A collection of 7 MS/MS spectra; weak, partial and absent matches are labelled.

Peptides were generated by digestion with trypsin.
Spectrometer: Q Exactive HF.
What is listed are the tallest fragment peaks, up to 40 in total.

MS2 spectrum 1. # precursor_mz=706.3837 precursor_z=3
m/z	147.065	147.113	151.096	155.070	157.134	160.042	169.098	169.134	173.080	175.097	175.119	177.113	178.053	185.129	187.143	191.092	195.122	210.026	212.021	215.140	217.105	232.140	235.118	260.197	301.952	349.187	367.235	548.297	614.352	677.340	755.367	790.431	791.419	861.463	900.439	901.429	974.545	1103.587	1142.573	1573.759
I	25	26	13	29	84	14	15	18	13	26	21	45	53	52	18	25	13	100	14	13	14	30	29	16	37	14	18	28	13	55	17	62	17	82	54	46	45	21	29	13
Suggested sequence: KALVEANGDIELAIENMRK with an M+3 precursor, probability 85%; else KALVEAN[Deamidated]GDIELAIENMRK with an M+2 precursor, probability 5%
Observed mass: 2116.129 Da (M+3 peak)
Assignments, assuming the first: 147.11 -> y1, 548.30 -> y4, 677.34 -> y5, 790.43 -> y6, 861.46 -> y7, 974.55 -> y8, 1103.59 -> y9

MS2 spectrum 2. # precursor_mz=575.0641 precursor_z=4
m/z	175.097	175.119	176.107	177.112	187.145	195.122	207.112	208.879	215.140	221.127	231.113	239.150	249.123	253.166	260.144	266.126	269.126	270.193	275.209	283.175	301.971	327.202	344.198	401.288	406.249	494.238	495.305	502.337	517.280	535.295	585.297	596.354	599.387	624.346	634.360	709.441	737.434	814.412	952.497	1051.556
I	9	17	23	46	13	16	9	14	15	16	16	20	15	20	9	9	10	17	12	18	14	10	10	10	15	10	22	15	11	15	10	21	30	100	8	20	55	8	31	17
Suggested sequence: LRPGAELLEGAHVGNFVEMKK with an M+2 precursor, probability 99%
Observed mass: 2296.227 Da (M+2 peak)
Assignments: 275.21 -> y2, 406.25 -> y3, 535.30 -> y4, 634.36 -> y5, 952.50 -> y8, 1051.56 -> y9, 270.19 -> b2, 495.31 -> b5, 624.35 -> b6, 737.43 -> b7, 517.28 -> y4-H2O, 253.17 -> b2-NH3, 175.12 -> b3-H2O^2, 239.15 -> b5-H2O^2, 596.35 -> a6, 709.44 -> a7, 260.14 -> MK internal, 266.13 -> GAH internal

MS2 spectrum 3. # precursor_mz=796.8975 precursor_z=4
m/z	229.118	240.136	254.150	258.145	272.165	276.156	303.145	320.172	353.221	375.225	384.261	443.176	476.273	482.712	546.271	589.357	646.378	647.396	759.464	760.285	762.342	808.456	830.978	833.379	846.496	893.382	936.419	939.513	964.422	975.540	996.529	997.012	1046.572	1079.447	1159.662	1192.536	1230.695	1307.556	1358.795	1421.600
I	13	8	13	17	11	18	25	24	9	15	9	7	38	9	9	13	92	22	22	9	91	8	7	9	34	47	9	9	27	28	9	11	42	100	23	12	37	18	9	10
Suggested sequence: YRPETDMADLDNFDAAKALAESIGITVEK with an M+1 precursor, probability 98%
Observed mass: 3183.561 Da (M+1 peak)
Assignments: 276.16 -> y2, 375.23 -> y3, 476.27 -> y4, 589.36 -> y5, 646.38 -> y6, 759.46 -> y7, 846.50 -> y8, 975.54 -> y9, 1046.57 -> y10, 1159.66 -> y11, 1230.70 -> y12, 1358.80 -> y13, 808.46 -> y16^2, 996.53 -> y19^2, 320.17 -> b2, 546.27 -> b4, 762.34 -> b6, 893.38 -> b7, 964.42 -> b8, 482.71 -> b8^2, 1079.45 -> b9, 1192.54 -> b10, 1307.56 -> b11, 1421.60 -> b12, 258.15 -> y2-H2O, 303.15 -> b2-NH3, 229.12 -> DL internal, 384.26 -> AKAL internal, 443.18 -> PETD internal

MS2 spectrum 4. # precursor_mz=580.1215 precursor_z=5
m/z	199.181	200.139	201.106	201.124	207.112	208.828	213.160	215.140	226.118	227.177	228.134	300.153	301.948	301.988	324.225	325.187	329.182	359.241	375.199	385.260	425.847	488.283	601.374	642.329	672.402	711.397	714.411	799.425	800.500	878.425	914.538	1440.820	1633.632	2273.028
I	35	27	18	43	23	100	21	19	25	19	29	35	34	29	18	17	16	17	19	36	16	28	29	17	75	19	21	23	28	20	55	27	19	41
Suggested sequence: AYKHIGVAISGNEEDALLVNKALELAR with an M+2 precursor, probability 55%; else something else, probability 45%
Observed mass: 2895.571 Da (M+2 peak)
Assignments: 359.24 -> y3, 488.28 -> y4, 601.37 -> y5, 672.40 -> y6, 800.50 -> y7, 914.54 -> y8, 207.11 -> a2, 228.13 -> GVA internal, 300.15 -> DAL internal, 329.18 -> AISG internal

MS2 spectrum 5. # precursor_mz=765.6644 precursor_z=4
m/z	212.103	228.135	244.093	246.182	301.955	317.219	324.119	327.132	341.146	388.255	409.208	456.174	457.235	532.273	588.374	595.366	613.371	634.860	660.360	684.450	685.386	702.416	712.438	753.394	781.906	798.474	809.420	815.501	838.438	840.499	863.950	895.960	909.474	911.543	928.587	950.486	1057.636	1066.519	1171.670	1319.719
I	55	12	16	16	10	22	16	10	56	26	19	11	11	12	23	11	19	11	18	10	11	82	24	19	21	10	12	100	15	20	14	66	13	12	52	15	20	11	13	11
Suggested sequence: KLQQYREM[Oxidation]LIADGIDPNELLNSLAAVK with an M+1 precursor, probability 99%
Observed mass: 3058.628 Da (M+1 peak)
Assignments: 246.18 -> y2, 317.22 -> y3, 388.26 -> y4, 588.37 -> y6, 702.42 -> y7, 815.50 -> y8, 928.59 -> y9, 1057.64 -> y10, 1171.67 -> y11, 634.86 -> y12^2, 1319.72 -> b10, 660.36 -> b10^2, 753.39 -> b12^2, 781.91 -> b13^2, 838.44 -> b14^2, 895.96 -> b15^2, 685.39 -> y7-NH3, 798.47 -> y8-NH3, 212.10 -> PN internal, 228.14 -> LN internal, 244.09 -> NE internal, 327.13 -> DPN internal, 341.15 -> PNE internal, 456.17 -> DPNE internal

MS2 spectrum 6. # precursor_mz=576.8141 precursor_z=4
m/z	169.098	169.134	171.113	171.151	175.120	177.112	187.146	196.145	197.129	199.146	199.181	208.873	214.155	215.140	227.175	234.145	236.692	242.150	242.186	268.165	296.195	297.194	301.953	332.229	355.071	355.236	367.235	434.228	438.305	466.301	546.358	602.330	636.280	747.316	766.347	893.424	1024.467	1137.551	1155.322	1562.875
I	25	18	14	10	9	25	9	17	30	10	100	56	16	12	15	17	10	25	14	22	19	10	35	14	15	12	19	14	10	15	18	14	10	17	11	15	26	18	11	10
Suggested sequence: IIQLKLEQQALMKESDEASK with an M+2 precursor, probability 85%; else something else, probability 15%
Observed mass: 2303.227 Da (M+2 peak)
Assignments: 234.15 -> y2, 434.23 -> y4, 636.28 -> y6, 893.42 -> y8, 1024.47 -> y9, 1137.55 -> y10, 227.18 -> b2, 355.24 -> b3, 747.32 -> y7-H2O, 199.18 -> a2

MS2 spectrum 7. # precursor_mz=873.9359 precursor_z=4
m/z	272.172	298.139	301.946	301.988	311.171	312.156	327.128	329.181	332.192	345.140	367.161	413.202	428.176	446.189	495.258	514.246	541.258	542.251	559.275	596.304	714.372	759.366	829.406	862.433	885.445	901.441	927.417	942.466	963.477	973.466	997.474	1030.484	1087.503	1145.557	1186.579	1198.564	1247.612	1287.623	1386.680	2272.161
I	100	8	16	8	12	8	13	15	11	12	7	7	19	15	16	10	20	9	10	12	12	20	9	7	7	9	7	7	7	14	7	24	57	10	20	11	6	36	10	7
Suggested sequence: TENTLLTTDAAFDKLGNGDKVTVGGVDYTYNAK with an M+1 precursor, probability 50%; else TENTLLTTDAAFDKLGN[Deamidated]GDKVTVGGVDYTYNAK, probability 40%
Observed mass: 3491.714 Da (M+1 peak)
Assignments, assuming the first: 332.19 -> y3, 495.26 -> y4, 596.30 -> y5, 759.37 -> y6, 973.47 -> y8, 1030.48 -> y9, 1087.50 -> y10, 1186.58 -> y11, 1287.62 -> y12, 1386.68 -> y13, 345.14 -> b3, 446.19 -> b4, 559.28 -> b5, 327.13 -> b3-H2O, 428.18 -> b4-H2O, 541.26 -> b5-H2O, 542.25 -> b5-NH3, 311.17 -> NTL-H2O internal, 329.18 -> NTL internal